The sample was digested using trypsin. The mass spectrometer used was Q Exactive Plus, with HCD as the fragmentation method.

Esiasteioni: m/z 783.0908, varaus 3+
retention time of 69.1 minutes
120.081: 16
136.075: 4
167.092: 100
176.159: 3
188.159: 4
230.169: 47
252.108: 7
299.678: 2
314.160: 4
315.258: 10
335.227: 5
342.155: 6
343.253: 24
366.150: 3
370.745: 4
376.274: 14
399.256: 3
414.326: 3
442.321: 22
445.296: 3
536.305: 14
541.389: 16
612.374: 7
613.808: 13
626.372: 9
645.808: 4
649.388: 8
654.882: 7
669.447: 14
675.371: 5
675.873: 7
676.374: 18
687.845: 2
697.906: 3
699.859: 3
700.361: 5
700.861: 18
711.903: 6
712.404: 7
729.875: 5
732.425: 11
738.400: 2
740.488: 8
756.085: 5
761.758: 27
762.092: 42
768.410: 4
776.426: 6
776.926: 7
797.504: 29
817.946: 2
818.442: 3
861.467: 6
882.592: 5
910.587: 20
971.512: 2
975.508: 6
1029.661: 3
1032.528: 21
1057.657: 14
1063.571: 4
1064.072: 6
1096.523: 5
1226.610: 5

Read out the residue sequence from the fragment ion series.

Precursor m/z = 783.0908, charge = 3+, neutral mass = 2346.251 Da.

y series, C-terminal residue first, counted from water plus a proton (19.018):
y1 376.274: +357.256 = K(+229.16)
y2 536.305: +160.031 = C(+57.02)
y3 649.388: +113.083 = L/I
y? 1096.523: +447.135 = an unresolved gap
Delta mass, final y ion to intact peptide (MH+): 1250.73 = an unresolved gap

b ladder (N-terminus first), start = proton (1.007):
b1 343.253: +342.246 = L/I with the terminal +229.16
b2 442.321: +99.068 = V
b3 541.389: +99.068 = V
b4 669.447: +128.058 = Q
b5 740.488: +71.041 = A
b6 797.504: +57.016 = G
b7 910.587: +113.083 = L/I
b8 1057.657: +147.070 = F

b 1057.657 plus y 1096.523 differs from the neutral mass plus two protons by 194.09 = H(+57.02)

Sequence with mass gaps: [TMT6plex]-LVVQAGLFH[Carbamidomethyl]<447.135>LC[Carbamidomethyl]K[TMT6plex]. Any L could be I.

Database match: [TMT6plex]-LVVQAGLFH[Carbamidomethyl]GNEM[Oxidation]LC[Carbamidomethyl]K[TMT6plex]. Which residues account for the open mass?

The gap of 447.135 is GNEM[Oxidation], calculated 447.142.
Whole peptide: calculated 2346.259 Da, measured 2346.251.

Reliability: fairly confident, 90%
Peaks accounted for:
y1 376.274
y2 536.305
y3 649.388
y7 1096.523
y8++ 645.808
b1 343.253
b2 442.321
b3 541.389
b4 669.447
b5 740.488
b6 797.504
b7 910.587
b8 1057.657
b9++ 626.372
b10++ 654.882
b11++ 711.903
b12++ 776.426
y4-CH4SO 732.425
y5-CH4SO 861.467
y6-CH4SO 975.508
y7-CH4SO 1032.528
y8-CH4SO 1226.610
y8-CH4SO++ 613.808
a1 315.258
a2 414.326
a7 882.592
a8 1029.661
precursor-CH4SO+++ 761.758
internal H[Carbamidomethyl]GN 366.150
imm. F 120.081
tag ion 230.169
b11++ M+1 712.404
precursor-CH4SO+++ M+1 762.092
b12++ M+1 776.926